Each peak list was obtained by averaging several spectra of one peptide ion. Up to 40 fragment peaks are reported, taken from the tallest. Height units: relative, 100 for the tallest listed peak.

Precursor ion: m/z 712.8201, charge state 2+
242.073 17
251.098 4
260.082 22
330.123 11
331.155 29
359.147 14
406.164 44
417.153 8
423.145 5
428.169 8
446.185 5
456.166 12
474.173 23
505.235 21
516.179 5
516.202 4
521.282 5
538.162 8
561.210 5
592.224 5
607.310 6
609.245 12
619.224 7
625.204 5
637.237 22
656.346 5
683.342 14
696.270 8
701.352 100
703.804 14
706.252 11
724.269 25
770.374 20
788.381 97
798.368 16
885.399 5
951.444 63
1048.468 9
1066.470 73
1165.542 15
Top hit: GSDVDYSPVVHSY (secure)
Calculated mass: 1423.6256 Da | Share of listed intensity explained: 90% | Bond coverage: 7 of 12 | Order not shown by the fragments: G1-D3, P8-V9, H11-Y13
Fragment ions:
| m/z | ion |
|---|---|
| 242.073 | b3-H2O |
| 251.098 | y2-H2O |
| 260.082 | b3 |
| 330.123 | int DVD |
| 331.155 | a4 |
| 359.147 | b4 |
| 406.164 | y3 |
| 417.153 | int SDVD |
| 446.185 | a5 |
| 456.166 | b5-H2O |
| 474.173 | b5 |
| 505.235 | y4 |
| 609.245 | a6 |
| 619.224 | b6-H2O |
| 637.237 | b6 |
| 683.342 | y6-H2O |
| 696.270 | a7 |
| 701.352 | y6 |
| 703.804 | prec-H2O²⁺ |
| 706.252 | b7-H2O |
| 724.269 | b7 |
| 770.374 | y7-H2O |
| 788.381 | y7 |
| 951.444 | y8 |
| 1048.468 | y9-H2O |
| 1066.470 | y9 |
| 1165.542 | y10 |

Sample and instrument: The sample was obtained from Zea mays. Note that fragmentation was by CID.